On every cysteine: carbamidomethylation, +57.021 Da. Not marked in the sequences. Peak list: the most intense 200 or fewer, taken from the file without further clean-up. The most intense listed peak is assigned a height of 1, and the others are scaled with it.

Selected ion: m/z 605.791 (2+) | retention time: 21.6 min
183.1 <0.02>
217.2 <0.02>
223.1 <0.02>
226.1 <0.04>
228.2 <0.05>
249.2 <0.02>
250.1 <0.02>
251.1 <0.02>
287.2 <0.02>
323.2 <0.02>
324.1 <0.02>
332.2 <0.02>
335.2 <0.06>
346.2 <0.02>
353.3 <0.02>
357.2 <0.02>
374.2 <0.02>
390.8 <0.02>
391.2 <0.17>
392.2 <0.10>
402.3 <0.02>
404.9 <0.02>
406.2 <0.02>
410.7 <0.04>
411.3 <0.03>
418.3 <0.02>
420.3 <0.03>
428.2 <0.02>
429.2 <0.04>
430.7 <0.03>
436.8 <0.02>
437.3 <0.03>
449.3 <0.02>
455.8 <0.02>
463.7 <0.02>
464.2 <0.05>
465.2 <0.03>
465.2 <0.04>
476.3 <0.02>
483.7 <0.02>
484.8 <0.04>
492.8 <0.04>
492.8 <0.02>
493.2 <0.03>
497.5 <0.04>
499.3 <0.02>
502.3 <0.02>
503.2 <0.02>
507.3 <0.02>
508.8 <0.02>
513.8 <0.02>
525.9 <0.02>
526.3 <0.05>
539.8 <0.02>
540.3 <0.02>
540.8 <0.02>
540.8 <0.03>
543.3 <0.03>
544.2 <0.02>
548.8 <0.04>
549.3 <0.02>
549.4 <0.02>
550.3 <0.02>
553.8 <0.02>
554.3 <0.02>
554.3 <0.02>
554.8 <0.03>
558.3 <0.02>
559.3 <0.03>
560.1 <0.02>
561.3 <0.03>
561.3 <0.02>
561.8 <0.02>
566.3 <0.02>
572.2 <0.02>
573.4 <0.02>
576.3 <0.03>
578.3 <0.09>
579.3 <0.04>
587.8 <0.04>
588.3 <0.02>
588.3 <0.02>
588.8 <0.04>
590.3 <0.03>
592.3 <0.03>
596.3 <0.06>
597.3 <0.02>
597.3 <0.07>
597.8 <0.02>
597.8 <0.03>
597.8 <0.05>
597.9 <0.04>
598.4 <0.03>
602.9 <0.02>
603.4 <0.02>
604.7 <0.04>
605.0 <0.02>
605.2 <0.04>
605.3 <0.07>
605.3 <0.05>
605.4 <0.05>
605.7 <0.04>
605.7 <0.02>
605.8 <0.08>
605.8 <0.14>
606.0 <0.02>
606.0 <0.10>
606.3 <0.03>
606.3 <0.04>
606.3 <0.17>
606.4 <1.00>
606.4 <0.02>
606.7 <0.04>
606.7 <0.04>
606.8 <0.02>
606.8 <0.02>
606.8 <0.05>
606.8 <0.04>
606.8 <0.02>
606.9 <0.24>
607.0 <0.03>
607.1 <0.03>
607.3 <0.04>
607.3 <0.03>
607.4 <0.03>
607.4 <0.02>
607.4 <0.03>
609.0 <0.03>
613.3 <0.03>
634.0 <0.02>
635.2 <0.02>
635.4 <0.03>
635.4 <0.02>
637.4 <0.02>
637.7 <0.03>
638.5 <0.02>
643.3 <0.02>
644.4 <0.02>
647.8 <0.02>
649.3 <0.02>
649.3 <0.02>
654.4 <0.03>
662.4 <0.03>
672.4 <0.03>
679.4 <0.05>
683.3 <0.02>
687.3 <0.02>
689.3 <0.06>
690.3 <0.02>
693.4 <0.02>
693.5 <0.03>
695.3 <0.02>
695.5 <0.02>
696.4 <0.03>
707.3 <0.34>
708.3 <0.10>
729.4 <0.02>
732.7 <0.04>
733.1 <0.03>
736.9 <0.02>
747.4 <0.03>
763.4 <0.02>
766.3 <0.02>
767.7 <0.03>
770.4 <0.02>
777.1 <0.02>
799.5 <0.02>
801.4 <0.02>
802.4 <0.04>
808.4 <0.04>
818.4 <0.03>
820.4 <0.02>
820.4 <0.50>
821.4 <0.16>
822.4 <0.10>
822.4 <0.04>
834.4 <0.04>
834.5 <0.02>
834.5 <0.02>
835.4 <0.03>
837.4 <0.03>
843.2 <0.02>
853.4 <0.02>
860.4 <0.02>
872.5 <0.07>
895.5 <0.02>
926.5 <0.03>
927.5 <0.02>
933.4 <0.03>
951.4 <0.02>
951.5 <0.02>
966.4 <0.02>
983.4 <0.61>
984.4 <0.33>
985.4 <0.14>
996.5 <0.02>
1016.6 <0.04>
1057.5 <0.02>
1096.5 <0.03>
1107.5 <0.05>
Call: NLYIENEGKM - 0.99
Chemical formula: C52H83N13O18S
Theoretical neutral mass: 1209.5700 Da
Share of listed intensity explained: 28%
Precursor neutral mass: 1209.567 Da
Termini: one end was not made by the enzyme
Order not shown by the fragments: K9-M10
Annotation: b2 at 228.2, y3 at 335.2, b3-NH3 at 374.2, b3 at 391.2, y4 at 464.2, a4 at 476.3, y5 at 578.3, y5 M+1 at 579.3, y6-H2O at 689.3, y6 at 707.3, y6 M+1 at 708.3, b6-H2O at 729.4, b6 at 747.4, y7 at 820.4, y7 M+1 at 821.4, b8 at 933.4, y8 at 983.4, y8 M+1 at 984.4, y9 at 1096.5

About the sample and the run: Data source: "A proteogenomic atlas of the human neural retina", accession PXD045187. Origin (species): Homo sapiens. Experimental condition: material: neural retina; clinical group: healthy (no visual impairment). Digested with chymotrypsin. For these measurements the instrument was timsTOF Pro 2. Fragments were measured at unit resolution, so match them within 0.5 m/z.